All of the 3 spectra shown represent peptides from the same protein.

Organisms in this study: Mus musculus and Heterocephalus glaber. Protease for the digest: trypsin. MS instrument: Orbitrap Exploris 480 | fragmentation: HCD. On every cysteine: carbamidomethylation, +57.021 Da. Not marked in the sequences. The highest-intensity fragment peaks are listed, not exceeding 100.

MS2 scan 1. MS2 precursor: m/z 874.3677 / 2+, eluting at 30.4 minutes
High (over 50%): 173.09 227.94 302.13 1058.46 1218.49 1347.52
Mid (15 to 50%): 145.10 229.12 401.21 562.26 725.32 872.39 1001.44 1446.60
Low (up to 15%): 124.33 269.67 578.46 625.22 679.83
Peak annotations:
- y5, 562.26
- y6, 725.32
- y7, 872.39
- y8, 1001.44
- y9, 1058.46
- y10, 1218.49
- y11, 1347.52
- y12, 1446.60
- b2, 173.09
- b3, 302.13
- b4, 401.21
- a2, 145.10
- internal EV, 229.12
Likeliest peptide: TAEVECGEFYNTGDR
Assignment confidence: almost certain

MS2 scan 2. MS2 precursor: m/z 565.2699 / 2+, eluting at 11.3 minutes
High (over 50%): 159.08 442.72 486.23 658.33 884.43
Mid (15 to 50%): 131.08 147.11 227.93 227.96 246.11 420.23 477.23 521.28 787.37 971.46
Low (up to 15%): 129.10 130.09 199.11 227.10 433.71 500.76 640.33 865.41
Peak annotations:
- y1, 147.11
- y3, 420.23
- y4, 521.28
- y5, 658.33
- y6, 787.37
- y7, 884.43
- y7^2, 442.72
- y8, 971.46
- y8^2, 486.23
- b2, 159.08
- b3, 246.11
- y1-18, 129.10
- y1-17, 130.09
- y5-18, 640.33
- y7-18^2, 433.71
- y8-18^2, 477.23
- a2, 131.08
- internal PE-28, 199.11
- internal PE, 227.10
Likeliest peptide: SASPEHTCIK
Assignment confidence: almost certain

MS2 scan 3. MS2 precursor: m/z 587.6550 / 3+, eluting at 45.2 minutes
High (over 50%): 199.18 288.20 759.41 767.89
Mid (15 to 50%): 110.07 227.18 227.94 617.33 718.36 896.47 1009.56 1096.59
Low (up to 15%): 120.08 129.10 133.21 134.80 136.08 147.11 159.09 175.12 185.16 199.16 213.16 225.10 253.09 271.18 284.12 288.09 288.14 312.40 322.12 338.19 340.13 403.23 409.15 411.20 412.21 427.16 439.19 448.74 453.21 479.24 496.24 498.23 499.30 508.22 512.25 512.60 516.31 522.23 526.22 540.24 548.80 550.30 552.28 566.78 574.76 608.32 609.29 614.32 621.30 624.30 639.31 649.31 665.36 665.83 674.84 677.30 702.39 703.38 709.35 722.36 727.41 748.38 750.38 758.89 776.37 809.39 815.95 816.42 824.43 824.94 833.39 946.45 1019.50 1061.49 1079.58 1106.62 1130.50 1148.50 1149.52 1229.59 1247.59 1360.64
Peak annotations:
- y1, 175.12
- y2, 288.20
- y3, 403.23
- y4, 516.31
- y5, 702.39
- y6, 759.41
- y7, 896.47
- y7^2, 448.74
- y8, 1009.56
- y9, 1096.59
- y9^2, 548.80
- y10^2, 617.33
- y11^2, 674.84
- y12^2, 718.36
- y12^3, 479.24
- y13^2, 767.89
- y14^2, 824.43
- b2, 227.18
- b6, 665.36
- y2-17, 271.18
- y10-18^2, 608.32
- y11-18^2, 665.83
- y12-18^2, 709.35
- y13-18^2, 758.89
- b11-18^2, 614.32
- a2, 199.18
- internal LV-28, 185.16
- internal LV, 213.16
- internal HS, 225.10
- internal DH, 253.09
- internal SDH-18, 322.12
- internal SDH, 340.13
- internal SDHS, 427.16
- internal VSDH, 439.19
- imm(H), 110.07
- imm(W), 159.09
- y14^2+i, 824.94
Likeliest peptide: LLVSDHSLHGWLDLR
Assignment confidence: almost certain

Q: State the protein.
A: medium-chain acyl-CoA ligase (Acsm1, A0AAX6PPW5, Heterocephalus glaber).

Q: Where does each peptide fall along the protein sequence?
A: LLVSDHSLHGWLDLR (186-200), SASPEHTCIK (205-214), TAEVECGEFYNTGDR (449-463).

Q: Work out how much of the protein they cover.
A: 40 of 587 residues (7%).